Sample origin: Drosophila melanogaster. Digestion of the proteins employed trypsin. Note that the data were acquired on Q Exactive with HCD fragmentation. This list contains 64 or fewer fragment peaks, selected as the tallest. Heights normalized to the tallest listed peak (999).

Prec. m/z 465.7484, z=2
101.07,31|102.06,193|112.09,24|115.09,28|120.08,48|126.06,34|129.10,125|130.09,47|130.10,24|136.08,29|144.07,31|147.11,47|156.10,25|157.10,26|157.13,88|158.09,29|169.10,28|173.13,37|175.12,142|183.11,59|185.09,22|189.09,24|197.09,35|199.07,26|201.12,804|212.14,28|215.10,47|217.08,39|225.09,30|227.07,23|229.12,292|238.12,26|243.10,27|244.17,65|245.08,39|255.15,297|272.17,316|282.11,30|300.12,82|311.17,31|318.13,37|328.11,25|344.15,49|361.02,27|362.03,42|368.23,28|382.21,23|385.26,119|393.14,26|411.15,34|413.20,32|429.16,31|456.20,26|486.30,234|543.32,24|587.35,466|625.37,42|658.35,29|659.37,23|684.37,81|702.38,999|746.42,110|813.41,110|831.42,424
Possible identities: {"VEDTTLPR": "99%"}
Theoretical neutral mass: 929.4818 Da
Intensity explained: 76%
Order taken from the database: none
Identified fragments:
101.07,31 "n/a"|102.06,193 "immonium E"|112.09,24 "immonium R-NH3"|115.09,28 "n/a"|120.08,48 "n/a"|126.06,34 "n/a"|129.10,125 "n/a"|130.09,47 "n/a"|130.10,24 "n/a"|136.08,29 "n/a"|144.07,31 "n/a"|147.11,47 "n/a"|156.10,25 "n/a"|157.10,26 "n/a"|157.13,88 "n/a"|158.09,29 "y1-NH3"|169.10,28 "n/a"|173.13,37 "n/a"|175.12,142 "y1"|183.11,59 "n/a"|185.09,22 "n/a"|189.09,24 "internal DT-CO"|197.09,35 "n/a"|199.07,26 "internal DT-H2O"|201.12,804 "a2"|212.14,28 "n/a"|215.10,47 "n/a"|217.08,39 "internal DT"|225.09,30 "n/a"|227.07,23 "internal ED-H2O"|229.12,292 "b2"|238.12,26 "n/a"|243.10,27 "n/a"|244.17,65 "n/a"|245.08,39 "internal ED"|255.15,297 "y2-NH3"|272.17,316 "y2"|282.11,30 "n/a"|300.12,82 "internal DTT-H2O"|311.17,31 "n/a"|318.13,37 "internal DTT"|328.11,25 "n/a"|344.15,49 "b3"|361.02,27 "n/a"|362.03,42 "n/a"|368.23,28 "y3-NH3"|382.21,23 "n/a"|385.26,119 "y3"|393.14,26 "n/a"|411.15,34 "n/a"|413.20,32 "n/a"|429.16,31 "n/a"|456.20,26 "n/a"|486.30,234 "y4"|543.32,24 "n/a"|587.35,466 "y5"|625.37,42 "n/a"|658.35,29 "n/a"|659.37,23 "n/a"|684.37,81 "y6-H2O"|702.38,999 "y6"|746.42,110 "n/a"|813.41,110 "y7-H2O"|831.42,424 "y7"